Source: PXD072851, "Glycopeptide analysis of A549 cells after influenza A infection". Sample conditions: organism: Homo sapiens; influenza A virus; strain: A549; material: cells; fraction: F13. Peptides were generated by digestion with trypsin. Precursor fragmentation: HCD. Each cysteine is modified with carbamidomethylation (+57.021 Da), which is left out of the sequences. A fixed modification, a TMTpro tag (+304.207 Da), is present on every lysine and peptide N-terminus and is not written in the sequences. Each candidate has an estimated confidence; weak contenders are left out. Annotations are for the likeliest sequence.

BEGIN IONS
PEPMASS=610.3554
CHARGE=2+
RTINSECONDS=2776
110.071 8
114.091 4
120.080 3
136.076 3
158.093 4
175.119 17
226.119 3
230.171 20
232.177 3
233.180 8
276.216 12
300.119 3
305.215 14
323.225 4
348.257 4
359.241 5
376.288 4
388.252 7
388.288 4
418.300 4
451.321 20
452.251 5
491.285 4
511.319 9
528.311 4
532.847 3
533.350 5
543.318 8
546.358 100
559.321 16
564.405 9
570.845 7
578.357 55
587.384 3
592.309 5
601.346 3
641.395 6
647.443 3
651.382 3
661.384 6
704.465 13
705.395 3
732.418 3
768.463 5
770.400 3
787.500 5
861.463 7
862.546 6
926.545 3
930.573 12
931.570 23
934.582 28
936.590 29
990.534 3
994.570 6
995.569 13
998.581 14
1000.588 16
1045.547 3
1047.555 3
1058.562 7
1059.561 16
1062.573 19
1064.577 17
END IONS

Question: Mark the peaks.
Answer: {"175.12": "y1", "359.24": "y3", "559.32": "y5", "418.30": "b1", "546.36": "b2", "661.38": "b3", "732.42": "b4", "861.46": "b5", "158.09": "y1-NH3", "601.35": "parent-H2O²⁺", "305.22": "intact tag"}

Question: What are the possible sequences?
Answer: LQDAEIAR
Posterior probability: 99%